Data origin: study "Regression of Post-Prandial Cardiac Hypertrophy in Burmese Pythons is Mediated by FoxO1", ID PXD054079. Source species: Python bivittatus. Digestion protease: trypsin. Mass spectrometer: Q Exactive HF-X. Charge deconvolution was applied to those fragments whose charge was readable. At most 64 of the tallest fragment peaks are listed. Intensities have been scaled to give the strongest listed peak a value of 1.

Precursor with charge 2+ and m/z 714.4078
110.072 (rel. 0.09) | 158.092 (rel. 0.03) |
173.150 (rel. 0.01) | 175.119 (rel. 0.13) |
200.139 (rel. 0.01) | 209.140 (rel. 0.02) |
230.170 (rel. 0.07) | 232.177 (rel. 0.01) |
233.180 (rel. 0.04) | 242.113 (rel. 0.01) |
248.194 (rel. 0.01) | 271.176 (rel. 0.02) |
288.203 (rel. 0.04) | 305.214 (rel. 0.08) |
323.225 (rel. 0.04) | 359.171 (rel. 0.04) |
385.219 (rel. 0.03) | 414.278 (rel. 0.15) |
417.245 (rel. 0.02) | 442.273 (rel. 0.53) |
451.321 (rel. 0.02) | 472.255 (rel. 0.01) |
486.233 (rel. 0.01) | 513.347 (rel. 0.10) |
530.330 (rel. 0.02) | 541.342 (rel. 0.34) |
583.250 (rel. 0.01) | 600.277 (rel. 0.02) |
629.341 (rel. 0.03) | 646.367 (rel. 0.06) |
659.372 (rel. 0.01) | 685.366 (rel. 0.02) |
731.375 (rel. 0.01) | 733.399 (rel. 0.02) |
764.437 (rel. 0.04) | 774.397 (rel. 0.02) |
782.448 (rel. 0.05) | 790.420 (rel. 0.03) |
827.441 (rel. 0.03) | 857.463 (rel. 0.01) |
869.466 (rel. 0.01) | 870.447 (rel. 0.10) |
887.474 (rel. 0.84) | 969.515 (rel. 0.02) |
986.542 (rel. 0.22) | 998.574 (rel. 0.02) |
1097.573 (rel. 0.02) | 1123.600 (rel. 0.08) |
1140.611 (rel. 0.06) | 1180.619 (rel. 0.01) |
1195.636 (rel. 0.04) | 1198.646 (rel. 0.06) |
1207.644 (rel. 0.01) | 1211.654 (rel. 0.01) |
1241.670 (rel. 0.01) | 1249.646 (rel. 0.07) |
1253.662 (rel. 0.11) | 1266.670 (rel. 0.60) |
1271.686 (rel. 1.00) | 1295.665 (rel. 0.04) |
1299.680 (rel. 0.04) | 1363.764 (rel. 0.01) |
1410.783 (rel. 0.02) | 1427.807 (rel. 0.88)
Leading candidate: (tmtpro)-HVPGSPFNIR
Reliability: 0.99
Alternatives: none close
Precursor mass error: +0.3 ppm | Matched intensity: 61% | Bonds covered: 7 of 9 | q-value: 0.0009
Explained peaks:
precursor: 1427.81
y(8): 887.47
b(1): 442.27
b(2): 541.34
y(9): 986.54
a(1): 414.28
y(1): 175.12
y(8)-NH3: 870.45
a(2): 513.35
imm H: 110.07
intact tag: 305.21
b(8): 1140.61
y(5): 646.37
b(5): 782.45
y(2): 288.20
b(5)-H2O: 764.44
PFN internal: 359.17
y(5)-NH3: 629.34
y(7): 790.42
y(3)-NH3: 385.22
y(1)-NH3: 158.09
PGSPFN internal: 600.28
y(6): 733.40
y(9)-NH3: 969.52
y(2)-NH3: 271.18
PFNI internal: 472.26
y(8)-H2O: 869.47
PGSPF internal: 486.23
PGS internal: 242.11